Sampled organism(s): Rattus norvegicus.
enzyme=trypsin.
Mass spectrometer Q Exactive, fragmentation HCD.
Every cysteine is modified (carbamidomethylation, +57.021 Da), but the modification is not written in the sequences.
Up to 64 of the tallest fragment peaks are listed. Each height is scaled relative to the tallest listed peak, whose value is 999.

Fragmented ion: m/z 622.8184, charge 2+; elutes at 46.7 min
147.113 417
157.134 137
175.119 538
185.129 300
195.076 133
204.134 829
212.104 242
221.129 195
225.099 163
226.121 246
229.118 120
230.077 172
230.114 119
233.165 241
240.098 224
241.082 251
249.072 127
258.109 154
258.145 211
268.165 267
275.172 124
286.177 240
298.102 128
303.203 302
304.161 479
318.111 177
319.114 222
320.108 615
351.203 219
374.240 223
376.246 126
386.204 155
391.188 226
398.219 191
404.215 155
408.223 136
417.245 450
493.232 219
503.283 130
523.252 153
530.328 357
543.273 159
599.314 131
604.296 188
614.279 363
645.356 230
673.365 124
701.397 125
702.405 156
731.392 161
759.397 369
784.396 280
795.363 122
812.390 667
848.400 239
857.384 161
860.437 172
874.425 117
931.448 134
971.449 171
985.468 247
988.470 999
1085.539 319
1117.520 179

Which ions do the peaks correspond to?
m/z 147.11: y1
m/z 398.22: y3
m/z 812.39: y7
m/z 185.13: b2
m/z 286.18: b3
m/z 795.36: y7-NH3
m/z 268.17: b3-H2O
m/z 599.31: b6-H2O
m/z 157.13: a2

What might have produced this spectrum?
LATFPSTENHK
Est. probability: 0.95
Could also be: none found
Likely also present: QEGGDNDLIER [z=2] - y1 175.12, b2 258.11, y2 304.16, y3 417.25, y4 530.33, y5 645.36, y6 759.40, y7 874.43, y8 931.45, y9 988.47